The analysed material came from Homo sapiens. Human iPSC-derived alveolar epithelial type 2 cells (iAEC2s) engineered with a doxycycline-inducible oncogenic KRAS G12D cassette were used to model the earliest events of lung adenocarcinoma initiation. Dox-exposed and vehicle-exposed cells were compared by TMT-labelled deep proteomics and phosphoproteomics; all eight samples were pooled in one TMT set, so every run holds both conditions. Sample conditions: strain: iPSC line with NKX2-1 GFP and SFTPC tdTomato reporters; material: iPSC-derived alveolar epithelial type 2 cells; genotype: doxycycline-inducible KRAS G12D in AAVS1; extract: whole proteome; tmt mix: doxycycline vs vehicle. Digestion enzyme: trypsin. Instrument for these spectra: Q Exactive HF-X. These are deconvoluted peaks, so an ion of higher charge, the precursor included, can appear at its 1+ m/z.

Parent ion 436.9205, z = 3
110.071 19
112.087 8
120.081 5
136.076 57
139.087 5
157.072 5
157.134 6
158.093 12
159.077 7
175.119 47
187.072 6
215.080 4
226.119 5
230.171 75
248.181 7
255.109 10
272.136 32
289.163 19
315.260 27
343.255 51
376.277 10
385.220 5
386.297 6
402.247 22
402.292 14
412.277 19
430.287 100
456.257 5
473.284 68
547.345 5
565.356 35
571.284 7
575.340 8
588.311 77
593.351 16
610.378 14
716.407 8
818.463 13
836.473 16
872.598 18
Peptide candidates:
1. ISYK(tmt)DAINR: 99%
Modified residues: a TMT 6/10/11-plex tag on K4
Chemical formula: C55[13C]4H98N15[15N]O17
Theoretical neutral mass: 1307.7400 Da
Precursor error: -0.3 ppm
Matched intensity: 54%
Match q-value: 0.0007
Neutral mass: 1307.740 Da
Order not fixed by the main ion series: I1-K4
Explained peaks:
- 175.119: y1 +R
- 289.163: y2 +N
- 402.247: y3 +I
- 473.284: y4 +A
- 588.311: y5 +D
- 836.473: b5
- 158.093: y1-NH3
- 272.136: y2-NH3
- 385.220: y3-NH3
- 456.257: y4-NH3
- 571.284: y5-NH3
- 818.463: b5-H2O
- 159.077: int(DA-CO)
- 187.072: int(DA)
- 112.087: immonium R-NH3
- 136.076: immonium Y
- 230.171: tag ion